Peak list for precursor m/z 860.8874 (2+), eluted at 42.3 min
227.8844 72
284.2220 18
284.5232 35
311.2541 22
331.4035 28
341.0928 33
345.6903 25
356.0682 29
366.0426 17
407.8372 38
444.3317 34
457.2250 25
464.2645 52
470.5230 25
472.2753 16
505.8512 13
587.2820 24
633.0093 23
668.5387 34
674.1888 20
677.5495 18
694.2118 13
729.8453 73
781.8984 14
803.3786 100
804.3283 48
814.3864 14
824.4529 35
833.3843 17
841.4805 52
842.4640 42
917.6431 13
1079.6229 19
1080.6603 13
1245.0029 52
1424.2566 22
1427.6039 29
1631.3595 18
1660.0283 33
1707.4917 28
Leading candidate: N[Deamidated]FPDGDKLYNFDFK
Reliability: 35%
Peak labels: 833.3843 (y6) | 729.8453 (y12 2+) | 803.3786 (y13 2+) | 1427.6039 (b12)

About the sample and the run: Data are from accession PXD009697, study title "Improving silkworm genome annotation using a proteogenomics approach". The sample derives from Bombyx mori. The digestion used trypsin. Data acquired on LTQ Orbitrap.